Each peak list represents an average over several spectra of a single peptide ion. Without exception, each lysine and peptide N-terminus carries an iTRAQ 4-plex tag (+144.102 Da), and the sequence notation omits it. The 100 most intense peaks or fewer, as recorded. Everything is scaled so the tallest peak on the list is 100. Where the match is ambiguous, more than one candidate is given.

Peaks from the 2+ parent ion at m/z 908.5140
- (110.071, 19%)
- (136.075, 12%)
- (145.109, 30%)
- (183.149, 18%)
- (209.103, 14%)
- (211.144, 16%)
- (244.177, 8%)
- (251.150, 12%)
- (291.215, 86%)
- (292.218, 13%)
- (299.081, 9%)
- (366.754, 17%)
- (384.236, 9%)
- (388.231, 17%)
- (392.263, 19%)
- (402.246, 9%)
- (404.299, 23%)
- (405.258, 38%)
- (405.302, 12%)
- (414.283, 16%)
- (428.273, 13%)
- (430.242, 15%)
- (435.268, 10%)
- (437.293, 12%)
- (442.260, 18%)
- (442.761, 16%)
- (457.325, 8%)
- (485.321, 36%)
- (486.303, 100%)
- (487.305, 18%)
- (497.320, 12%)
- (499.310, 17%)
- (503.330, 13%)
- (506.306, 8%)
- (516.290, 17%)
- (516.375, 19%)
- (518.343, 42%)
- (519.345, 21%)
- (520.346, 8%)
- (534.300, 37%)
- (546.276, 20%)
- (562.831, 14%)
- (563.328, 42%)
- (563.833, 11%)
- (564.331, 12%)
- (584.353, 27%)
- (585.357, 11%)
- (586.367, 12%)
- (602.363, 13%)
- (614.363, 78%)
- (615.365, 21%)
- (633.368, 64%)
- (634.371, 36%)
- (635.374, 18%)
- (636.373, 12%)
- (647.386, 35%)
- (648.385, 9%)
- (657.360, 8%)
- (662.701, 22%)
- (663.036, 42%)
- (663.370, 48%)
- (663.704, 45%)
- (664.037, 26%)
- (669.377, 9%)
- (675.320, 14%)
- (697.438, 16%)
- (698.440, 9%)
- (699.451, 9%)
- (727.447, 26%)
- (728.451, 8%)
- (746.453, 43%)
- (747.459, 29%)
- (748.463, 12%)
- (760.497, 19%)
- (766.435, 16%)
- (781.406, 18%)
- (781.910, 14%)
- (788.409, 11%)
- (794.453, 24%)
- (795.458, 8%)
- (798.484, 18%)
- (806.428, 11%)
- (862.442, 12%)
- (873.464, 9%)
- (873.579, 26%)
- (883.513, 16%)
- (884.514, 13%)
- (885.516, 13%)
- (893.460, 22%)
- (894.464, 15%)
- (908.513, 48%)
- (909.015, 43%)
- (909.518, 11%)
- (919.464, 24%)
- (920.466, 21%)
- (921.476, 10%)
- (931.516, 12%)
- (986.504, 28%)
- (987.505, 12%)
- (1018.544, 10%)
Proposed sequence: LLDQLASHFIENK
Confidence in the match: high
Share of listed intensity explained: 36%; Residues whose order the peaks leave open: L1-D3
Matched peaks:
mz,ion
486.303,b3
291.215,y1
614.363,b4
908.513,precursor(2+)
909.015,precursor(2+) iso1
405.258,y2
534.300,y3
647.386,y4
145.109,cleaved tag
727.447,b5
794.453,y5
615.365,b4 iso1
110.071,Imm-H
487.305,b3 iso1
798.484,b6
516.290,y3-H2O
388.231,y2-NH3
292.218,y1 iso1
885.516,b7
931.516,y6
586.367,a4
909.518,precursor(2+) iso2
1018.544,y7
648.385,y4 iso1
699.451,a5
728.451,b5 iso1
795.458,y5 iso1

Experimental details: Sample from Plasmodium falciparum. Spectra were acquired by HCD fragmentation.